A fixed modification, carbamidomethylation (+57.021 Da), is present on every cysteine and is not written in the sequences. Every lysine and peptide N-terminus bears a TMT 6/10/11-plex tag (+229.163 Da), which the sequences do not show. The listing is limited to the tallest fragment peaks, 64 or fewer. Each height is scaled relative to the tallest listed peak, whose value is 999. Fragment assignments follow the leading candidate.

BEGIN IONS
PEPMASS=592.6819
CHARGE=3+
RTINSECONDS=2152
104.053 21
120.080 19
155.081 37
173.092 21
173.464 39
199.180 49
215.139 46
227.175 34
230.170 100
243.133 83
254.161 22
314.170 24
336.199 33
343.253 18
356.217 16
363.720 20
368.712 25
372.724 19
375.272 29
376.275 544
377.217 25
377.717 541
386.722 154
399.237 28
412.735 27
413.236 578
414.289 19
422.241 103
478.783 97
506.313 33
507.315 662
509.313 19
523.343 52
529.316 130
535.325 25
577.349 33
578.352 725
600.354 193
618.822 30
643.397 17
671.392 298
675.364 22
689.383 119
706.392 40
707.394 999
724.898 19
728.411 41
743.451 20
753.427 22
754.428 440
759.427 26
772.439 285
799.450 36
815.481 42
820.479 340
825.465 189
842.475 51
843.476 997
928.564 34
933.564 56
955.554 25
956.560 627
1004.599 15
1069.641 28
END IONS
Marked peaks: 376.275 [y1]; 507.315 [y2]; 254.161 [y2(2+)]; 578.352 [y3]; 707.394 [y4]; 820.479 [y5]; 933.564 [y6]; 1004.599 [y7]; 343.253 [b1]; 414.289 [b2]; 529.316 [b3]; 600.354 [b4]; 671.392 [b5]; 772.439 [b6]; 843.476 [b7]; 956.560 [b8]; 1069.641 [b9]; 689.383 [y4-H2O]; 754.428 [b6-H2O]; 825.465 [b7-H2O]; 643.397 [a5]; 815.481 [a7]; 928.564 [a8]; 155.081 [internal-AT-H2O]; 173.092 [internal-AT]; 199.180 [internal-LI-CO]; 215.139 [internal-IE-CO]; 227.175 [internal-LI]; 243.133 [internal-IE]; 314.170 [internal-IEA]; 356.217 [internal-LIE]; 104.053 [imm(M)]; 230.170 [whole tag]
Putative IDs:
- LADAATALIEAMK | 99%
Theoretical neutral mass: 1775.0269 Da
Explained intensity: 76%
Bonds covered: 12 of 12
Measured neutral mass: 1775.024 Da
Stretches of unproven order: none

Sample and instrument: The biological material was derived from Thermochaetoides thermophila. Conditions of this sample: strain: CGMCC 3.17990; material: mycelium; medium: CCM medium; time: 3 days growth; temperature: 30, 50 and 55 °C mixed in one TMT set; fraction: 17. Cleaved with trypsin. Mass spectrometer Q Exactive Plus, fragmentation HCD.